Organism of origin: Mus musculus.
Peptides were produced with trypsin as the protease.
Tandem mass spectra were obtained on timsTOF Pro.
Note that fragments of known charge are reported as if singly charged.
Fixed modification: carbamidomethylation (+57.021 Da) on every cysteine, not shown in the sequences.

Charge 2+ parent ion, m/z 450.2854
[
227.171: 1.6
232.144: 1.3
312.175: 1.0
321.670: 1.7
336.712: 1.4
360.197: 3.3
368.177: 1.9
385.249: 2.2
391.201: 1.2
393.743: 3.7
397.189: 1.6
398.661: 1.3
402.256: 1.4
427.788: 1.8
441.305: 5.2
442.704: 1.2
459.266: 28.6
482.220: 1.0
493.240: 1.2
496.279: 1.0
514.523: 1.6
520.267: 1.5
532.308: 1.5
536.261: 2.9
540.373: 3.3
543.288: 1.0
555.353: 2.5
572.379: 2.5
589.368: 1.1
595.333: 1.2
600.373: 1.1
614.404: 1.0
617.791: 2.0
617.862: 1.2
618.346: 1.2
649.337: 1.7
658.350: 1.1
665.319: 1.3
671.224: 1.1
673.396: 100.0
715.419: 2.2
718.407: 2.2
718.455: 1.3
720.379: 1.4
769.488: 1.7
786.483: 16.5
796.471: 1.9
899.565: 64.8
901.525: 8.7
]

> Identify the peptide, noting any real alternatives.
ILK(+86.04)VQGR, very likely, 90%

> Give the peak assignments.
360.20 = y3; 393.74 = y6^2; 441.31 = b3; 459.27 = y4; 540.37 = b4; 673.40 = y5; 786.48 = y6; 899.57 = prec